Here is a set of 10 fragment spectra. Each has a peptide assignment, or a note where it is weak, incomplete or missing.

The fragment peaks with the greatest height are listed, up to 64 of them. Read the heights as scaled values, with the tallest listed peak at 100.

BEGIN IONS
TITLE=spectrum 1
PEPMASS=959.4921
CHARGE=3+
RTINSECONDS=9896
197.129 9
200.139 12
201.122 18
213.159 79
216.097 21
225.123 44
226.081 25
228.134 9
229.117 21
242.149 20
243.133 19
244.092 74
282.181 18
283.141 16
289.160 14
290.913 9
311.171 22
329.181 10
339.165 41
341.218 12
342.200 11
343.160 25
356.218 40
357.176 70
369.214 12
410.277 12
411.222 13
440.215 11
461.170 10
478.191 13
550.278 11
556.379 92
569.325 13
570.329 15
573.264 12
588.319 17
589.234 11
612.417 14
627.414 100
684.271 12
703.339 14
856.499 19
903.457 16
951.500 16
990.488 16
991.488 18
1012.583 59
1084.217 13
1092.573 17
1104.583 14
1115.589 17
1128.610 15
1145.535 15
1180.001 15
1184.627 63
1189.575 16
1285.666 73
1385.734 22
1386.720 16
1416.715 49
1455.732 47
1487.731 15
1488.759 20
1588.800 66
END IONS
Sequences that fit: {"IVENLQSFNEITAMTGDGVNDAPALKK via the M+1 peak": "strong, 90%"}
Calculated monoisotopic mass: 2874.4433 Da
Protein's organism: Homo sapiens
Matched peaks: 213.159 is b2, 282.181 is internal PAL, 311.171 is internal LQS-H2O, 329.181 is internal LQS, 339.165 is internal ENL-H2O, 342.200 is b3, 343.160 is internal VEN, 357.176 is internal ENL, 410.277 is internal PALK, 478.191 is internal SFNE, 556.379 is y5, 569.325 is b5, 570.329 is b5 isotope, 627.414 is y6, 856.499 is y8, 1012.583 is y10, 1145.535 is y22-NH3^2+, 1184.627 is y12, 1285.666 is y13, 1416.715 is y14, 1487.731 is y15, 1588.800 is y16

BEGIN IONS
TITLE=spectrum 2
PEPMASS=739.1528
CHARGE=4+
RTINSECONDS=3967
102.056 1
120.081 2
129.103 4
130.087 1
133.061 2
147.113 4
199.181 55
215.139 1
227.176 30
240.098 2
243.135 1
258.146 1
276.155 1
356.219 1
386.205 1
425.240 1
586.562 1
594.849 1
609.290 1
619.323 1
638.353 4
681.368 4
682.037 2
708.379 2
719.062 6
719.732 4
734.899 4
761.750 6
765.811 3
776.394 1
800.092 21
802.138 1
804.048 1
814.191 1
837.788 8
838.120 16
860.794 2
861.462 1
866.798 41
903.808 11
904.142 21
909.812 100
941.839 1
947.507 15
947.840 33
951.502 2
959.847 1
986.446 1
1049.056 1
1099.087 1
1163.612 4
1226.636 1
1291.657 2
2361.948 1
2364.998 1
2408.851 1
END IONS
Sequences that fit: {"LLESLDQLELRVEALREAATAVEQEK": "strong, 90%"}
Calculated monoisotopic mass: 2952.5768 Da
Protein's organism: Homo sapiens
Matched peaks: 102.056 is immonium E, 129.103 is y1-H2O, 130.087 is y1-NH3, 147.113 is y1, 199.181 is a2, 215.139 is internal LE-CO, 227.176 is b2, 243.135 is internal LE, 258.146 is y2-H2O, 276.155 is y2, 356.219 is b3, 386.205 is y3-H2O, 425.240 is b4-H2O, 638.353 is y17^3+, 681.368 is y18^3+, 708.379 is y13^2+, 719.062 is y19^3+, 734.899 is prec-NH3^4+, 761.750 is y20^3+, 800.092 is y21^3+, 837.788 is y22^3+, 838.120 is y22^3+ isotope, 866.798 is y23^3+, 909.812 is y24^3+, 947.507 is y25^3+, 947.840 is y25^3+ isotope

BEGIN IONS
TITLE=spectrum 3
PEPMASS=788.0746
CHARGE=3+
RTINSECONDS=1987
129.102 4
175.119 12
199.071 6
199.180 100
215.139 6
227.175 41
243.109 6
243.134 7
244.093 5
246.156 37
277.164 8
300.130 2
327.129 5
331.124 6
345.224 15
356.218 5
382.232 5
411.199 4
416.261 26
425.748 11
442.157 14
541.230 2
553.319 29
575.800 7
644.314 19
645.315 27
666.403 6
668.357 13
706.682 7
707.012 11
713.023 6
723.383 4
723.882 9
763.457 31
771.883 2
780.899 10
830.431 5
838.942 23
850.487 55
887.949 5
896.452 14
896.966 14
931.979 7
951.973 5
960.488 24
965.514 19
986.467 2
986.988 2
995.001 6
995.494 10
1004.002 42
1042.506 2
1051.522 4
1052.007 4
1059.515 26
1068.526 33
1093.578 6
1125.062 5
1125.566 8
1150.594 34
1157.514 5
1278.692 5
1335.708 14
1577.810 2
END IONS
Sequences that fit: {"LLESGADVNQGKGQDSPLHAVAR": "very strong, 99%"}
Calculated monoisotopic mass: 2361.2037 Da
Protein's organism: Homo sapiens
Matched peaks: 175.119 is y1, 199.180 is a2, 215.139 is internal LE-CO, 227.175 is b2, 243.109 is internal NQ, 243.134 is internal LE, 244.093 is internal QD, 246.156 is y2, 277.164 is y5^2+, 300.130 is internal NQG, 331.124 is internal QDS, 345.224 is y3, 356.218 is b3, 382.232 is y7^2+, 416.261 is y4, 425.748 is y8^2+, 553.319 is y5, 575.800 is y11^2+, 666.403 is y6, 668.357 is y13^2+, 723.383 is y14-H2O^2+, 723.882 is y14-NH3^2+, 763.457 is y7, 780.899 is y15-NH3^2+, 830.431 is y16-NH3^2+, 838.942 is y16^2+, 850.487 is y8, 887.949 is y17-NH3^2+, 896.452 is y17^2+, 931.979 is y18^2+, 951.973 is y19-NH3^2+, 960.488 is y19^2+, 965.514 is y9, 995.001 is y20-H2O^2+, 995.494 is y20-NH3^2+, 1004.002 is y20^2+, 1059.515 is y21-H2O^2+, 1068.526 is y21^2+, 1093.578 is y10, 1125.062 is y22^2+, 1125.566 is y22^2+ isotope, 1150.594 is y11, 1278.692 is y12, 1335.708 is y13, 1577.810 is y15

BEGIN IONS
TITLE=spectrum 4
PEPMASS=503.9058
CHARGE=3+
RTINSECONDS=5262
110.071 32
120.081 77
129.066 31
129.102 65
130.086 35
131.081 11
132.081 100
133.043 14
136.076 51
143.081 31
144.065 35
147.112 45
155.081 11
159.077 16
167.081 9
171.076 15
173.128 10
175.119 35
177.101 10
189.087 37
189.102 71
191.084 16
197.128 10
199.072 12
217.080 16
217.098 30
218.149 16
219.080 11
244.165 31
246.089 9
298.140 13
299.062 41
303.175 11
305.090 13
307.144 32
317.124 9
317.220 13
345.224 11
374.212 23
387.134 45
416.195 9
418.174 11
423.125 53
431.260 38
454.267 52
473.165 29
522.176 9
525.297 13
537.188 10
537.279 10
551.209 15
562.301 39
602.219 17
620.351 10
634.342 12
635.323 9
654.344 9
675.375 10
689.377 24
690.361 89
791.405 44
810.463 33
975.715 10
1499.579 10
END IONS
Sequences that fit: {"DTVC(cam)SGVTGAMNVAK": "very strong, 99%"}
Calculated monoisotopic mass: 1508.6963 Da
Protein's organism: Homo sapiens
Matched peaks: 129.102 is y1-H2O, 130.086 is y1-NH3, 133.043 is immonium C(cam), 147.112 is y1, 189.087 is a2, 199.072 is b2-H2O, 217.080 is b2, 218.149 is y2, 298.140 is b3-H2O, 305.090 is internal C(cam)SG, 317.124 is internal AMN, 317.220 is y3, 416.195 is internal AMNV, 431.260 is y4, 562.301 is y5, 602.219 is b6-H2O, 690.361 is y7, 791.405 is y8

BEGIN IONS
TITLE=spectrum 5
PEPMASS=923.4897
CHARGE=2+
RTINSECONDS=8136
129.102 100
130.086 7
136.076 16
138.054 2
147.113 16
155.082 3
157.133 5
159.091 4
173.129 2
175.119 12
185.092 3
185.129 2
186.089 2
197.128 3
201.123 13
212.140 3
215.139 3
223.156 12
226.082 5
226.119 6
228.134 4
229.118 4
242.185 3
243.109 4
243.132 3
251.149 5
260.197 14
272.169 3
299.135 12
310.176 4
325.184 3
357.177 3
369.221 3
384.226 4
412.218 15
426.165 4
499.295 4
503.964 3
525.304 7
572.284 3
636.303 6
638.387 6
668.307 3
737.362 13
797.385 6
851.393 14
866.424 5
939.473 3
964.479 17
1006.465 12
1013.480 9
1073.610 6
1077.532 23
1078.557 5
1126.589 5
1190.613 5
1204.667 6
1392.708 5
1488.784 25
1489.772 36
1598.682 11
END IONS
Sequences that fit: {"DLKPSN(deam)LLLNTTC(cam)DLK": "weak, 45%", "DLKPSN(deam)LLINTTC(cam)DLK": "weak, 45%"}
Mass alone cannot separate the I and L versions.
Matched peaks, assuming the first: 129.102 is y1-H2O, 130.086 is y1-NH3, 147.113 is y1, 201.123 is a2, 229.118 is b2, 242.185 is y2-H2O, 260.197 is y2, 636.303 is y5, 851.393 is y7, 964.479 is y8, 1392.708 is y12, 1489.772 is y13

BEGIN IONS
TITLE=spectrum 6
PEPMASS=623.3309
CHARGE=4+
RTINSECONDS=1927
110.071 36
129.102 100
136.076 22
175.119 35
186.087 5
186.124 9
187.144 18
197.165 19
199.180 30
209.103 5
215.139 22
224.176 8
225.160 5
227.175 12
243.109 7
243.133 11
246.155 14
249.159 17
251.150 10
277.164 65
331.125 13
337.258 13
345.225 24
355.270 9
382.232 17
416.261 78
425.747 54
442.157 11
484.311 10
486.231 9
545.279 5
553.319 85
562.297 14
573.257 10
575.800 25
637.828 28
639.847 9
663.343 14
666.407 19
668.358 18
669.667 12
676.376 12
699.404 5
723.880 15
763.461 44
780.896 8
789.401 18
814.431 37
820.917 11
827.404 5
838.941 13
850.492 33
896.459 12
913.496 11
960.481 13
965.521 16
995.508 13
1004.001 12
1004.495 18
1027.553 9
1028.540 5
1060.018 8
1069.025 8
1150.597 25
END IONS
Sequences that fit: {"KLLESGADVNQGKGQDSPLHAVAR": "very strong, 99%"}
Calculated monoisotopic mass: 2489.2986 Da
Protein's organism: Homo sapiens
Matched peaks: 110.071 is immonium H, 175.119 is y1, 186.087 is internal QG, 186.124 is internal GK, 199.180 is internal LL-CO, 209.103 is internal HA, 215.139 is internal LE-CO, 224.176 is b2-H2O, 225.160 is b2-NH3, 227.175 is internal LL, 243.109 is internal NQ, 243.133 is internal LE, 246.155 is y2, 251.150 is internal LH, 277.164 is y5^2+, 331.125 is internal QDS, 337.258 is b3-H2O, 345.225 is y3, 355.270 is b3, 382.232 is y7^2+, 416.261 is y4, 425.747 is y8^2+, 484.311 is b4, 553.319 is y5, 575.800 is y11^2+, 639.847 is y12^2+, 666.407 is y6, 668.358 is y13^2+, 669.667 is y20^3+, 699.404 is b7, 723.880 is y14-NH3^2+, 763.461 is y7, 780.896 is y15-NH3^2+, 789.401 is y15^2+, 814.431 is b8, 820.917 is b16^2+, 838.941 is y16^2+, 850.492 is y8, 896.459 is y17^2+, 913.496 is b9, 960.481 is y19^2+, 965.521 is y9, 1004.001 is y20^2+, 1004.495 is y20^2+ isotope, 1027.553 is b10, 1060.018 is y21-NH3^2+, 1150.597 is y11

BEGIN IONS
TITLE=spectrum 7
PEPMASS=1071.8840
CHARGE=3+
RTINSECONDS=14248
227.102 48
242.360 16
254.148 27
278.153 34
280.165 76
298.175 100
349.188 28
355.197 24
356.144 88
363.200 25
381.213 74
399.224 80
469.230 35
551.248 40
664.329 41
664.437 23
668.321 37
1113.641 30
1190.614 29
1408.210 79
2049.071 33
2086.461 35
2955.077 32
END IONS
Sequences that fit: {"PVTTPEEIAQVATISANGDKEIGNIISDAMK via the M+1 peak": "very weak, 35%", "PVTTPEEIAQVATISAN(deam)GDKEIGNIISDAMK": "very weak, 20%"}
Deamidation and a 13C precursor both add about 1 Da.
Matched peaks, assuming the first: 227.102 is internal PE, 278.153 is y2, 280.165 is b3-H2O, 298.175 is b3, 349.188 is y3, 356.144 is internal PEE, 381.213 is b4-H2O, 399.224 is b4, 469.230 is internal PEEI, 551.248 is y5, 664.329 is y6, 668.321 is internal PEEIAQ, 1190.614 is y11

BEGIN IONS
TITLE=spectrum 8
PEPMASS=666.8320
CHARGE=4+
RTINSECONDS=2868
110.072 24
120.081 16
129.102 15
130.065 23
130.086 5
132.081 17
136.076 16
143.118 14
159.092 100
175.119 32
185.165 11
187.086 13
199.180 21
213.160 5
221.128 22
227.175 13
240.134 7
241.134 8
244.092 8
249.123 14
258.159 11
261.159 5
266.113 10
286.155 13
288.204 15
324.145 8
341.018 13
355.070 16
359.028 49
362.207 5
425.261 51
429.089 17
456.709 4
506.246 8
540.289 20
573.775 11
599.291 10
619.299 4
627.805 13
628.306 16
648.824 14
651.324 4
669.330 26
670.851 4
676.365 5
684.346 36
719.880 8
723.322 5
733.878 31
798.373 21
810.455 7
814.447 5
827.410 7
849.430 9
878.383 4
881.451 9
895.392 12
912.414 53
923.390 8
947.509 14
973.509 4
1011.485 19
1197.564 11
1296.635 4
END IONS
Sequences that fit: {"(ac)-GIWHNDNKTFLVWVNEEDHLR": "strong, 90%"}
Calculated monoisotopic mass: 2663.2881 Da
Protein's organism: Homo sapiens
Matched peaks: 110.072 is immonium H, 120.081 is immonium F, 159.092 is immonium W, 175.119 is y1, 185.165 is internal LV-CO, 213.160 is internal LV, 221.128 is internal TF-CO, 244.092 is internal NE, 249.123 is internal TF, 258.159 is internal VW-CO, 261.159 is internal FL, 286.155 is internal VW, 288.204 is y2, 324.145 is internal WH, 362.207 is internal TFL, 425.261 is y3, 456.709 is y7^2+, 506.246 is y8^2+, 540.289 is y4, 599.291 is y9^2+, 648.824 is y10^2+, 651.324 is y5-H2O, 669.330 is y5, 798.373 is y6, 827.410 is b13^2+, 895.392 is y7-NH3, 912.414 is y7, 1011.485 is y8, 1197.564 is y9, 1296.635 is y10

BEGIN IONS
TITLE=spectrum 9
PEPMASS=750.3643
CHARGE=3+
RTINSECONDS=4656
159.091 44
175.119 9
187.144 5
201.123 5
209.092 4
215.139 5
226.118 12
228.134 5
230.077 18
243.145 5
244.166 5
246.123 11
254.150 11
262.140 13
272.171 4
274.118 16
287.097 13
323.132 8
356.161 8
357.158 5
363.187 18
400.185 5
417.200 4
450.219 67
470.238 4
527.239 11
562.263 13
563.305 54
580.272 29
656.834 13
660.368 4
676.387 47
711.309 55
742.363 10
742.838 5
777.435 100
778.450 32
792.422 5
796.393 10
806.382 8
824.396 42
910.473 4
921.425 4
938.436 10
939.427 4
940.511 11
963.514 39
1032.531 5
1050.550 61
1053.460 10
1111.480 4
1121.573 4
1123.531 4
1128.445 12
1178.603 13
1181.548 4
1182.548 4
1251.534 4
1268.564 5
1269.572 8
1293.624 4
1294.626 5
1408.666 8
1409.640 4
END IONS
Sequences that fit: {"EPNKEMINDGASWTIISTDK": "very strong, 99%"}
Calculated monoisotopic mass: 2248.0682 Da
Protein's organism: Homo sapiens
Matched peaks: 159.091 is immonium W, 187.144 is internal TI-CO, 201.123 is internal IS, 209.092 is b2-H2O, 215.139 is internal TI, 226.118 is b4-H2O^2+, 228.134 is internal IN, 230.077 is internal ND, 243.145 is internal NK, 246.123 is internal SW-CO, 262.140 is y2, 274.118 is internal SW, 287.097 is internal NDG, 323.132 is b3-H2O, 356.161 is b6-H2O^2+, 363.187 is y3, 400.185 is internal INDG, 417.200 is internal ISTD, 450.219 is y4, 527.239 is b9-H2O^2+, 563.305 is y5, 580.272 is b5-H2O, 676.387 is y6, 711.309 is b6-H2O, 777.435 is y7, 824.396 is b7-H2O, 938.436 is b8-H2O, 939.427 is b8-NH3, 963.514 is y8, 1032.531 is y9-H2O, 1050.550 is y9, 1053.460 is b9-H2O, 1111.480 is b10-NH3, 1121.573 is y10, 1178.603 is y11, 1268.564 is b12-H2O, 1293.624 is y12, 1294.626 is y12 isotope

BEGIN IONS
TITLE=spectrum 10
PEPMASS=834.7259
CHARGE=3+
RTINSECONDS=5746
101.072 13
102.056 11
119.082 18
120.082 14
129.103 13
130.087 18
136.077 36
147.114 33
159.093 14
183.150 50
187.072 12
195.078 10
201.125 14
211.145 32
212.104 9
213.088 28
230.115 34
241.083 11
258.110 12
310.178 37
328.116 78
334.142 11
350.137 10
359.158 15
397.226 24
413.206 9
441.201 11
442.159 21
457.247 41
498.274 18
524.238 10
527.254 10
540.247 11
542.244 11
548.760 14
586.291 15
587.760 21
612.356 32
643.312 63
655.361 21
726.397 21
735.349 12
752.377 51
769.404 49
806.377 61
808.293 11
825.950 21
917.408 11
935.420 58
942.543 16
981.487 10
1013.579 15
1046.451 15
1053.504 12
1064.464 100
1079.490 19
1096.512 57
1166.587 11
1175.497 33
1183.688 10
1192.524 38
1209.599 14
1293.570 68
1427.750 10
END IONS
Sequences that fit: {"PIWTR(cit)NPDDITQEEYGEFYK": "weak, 60%", "PIWTRN(deam)PDDITQEEYGEFYK": "weak, 40%"}
The fragments leave the site open.
Protein's organism: Homo sapiens
Matched peaks, assuming the first: 101.072 is immonium Q, 102.056 is immonium E, 120.082 is immonium F, 129.103 is y1-H2O, 130.087 is y1-NH3, 136.077 is immonium Y, 147.114 is y1, 159.093 is immonium W, 183.150 is a2, 187.072 is internal GE, 211.145 is b2, 212.104 is internal NP, 213.088 is internal PD, 230.115 is internal TQ, 258.110 is internal QE, 310.178 is y2, 328.116 is internal PDD, 334.142 is internal GEF, 350.137 is internal EYG, 359.158 is internal TQE, 397.226 is b3, 441.201 is internal PDDI, 442.159 is internal NPDD, 457.247 is y3, 498.274 is b4, 540.247 is b9-NH3^2+, 548.760 is b9^2+, 586.291 is y4, 587.760 is y9-H2O^2+, 643.312 is y5, 655.361 is b5, 752.377 is b6-NH3, 769.404 is b6, 806.377 is y6, 917.408 is y7-H2O, 935.420 is y7, 981.487 is b8, 1046.451 is y8-H2O, 1064.464 is y8, 1079.490 is b9-NH3, 1096.512 is b9, 1175.497 is y9-NH3, 1192.524 is y9, 1209.599 is b10, 1293.570 is y10

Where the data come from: The sample derives from Homo sapiens. The proteins were cleaved with trypsin. Fragmentation by HCD.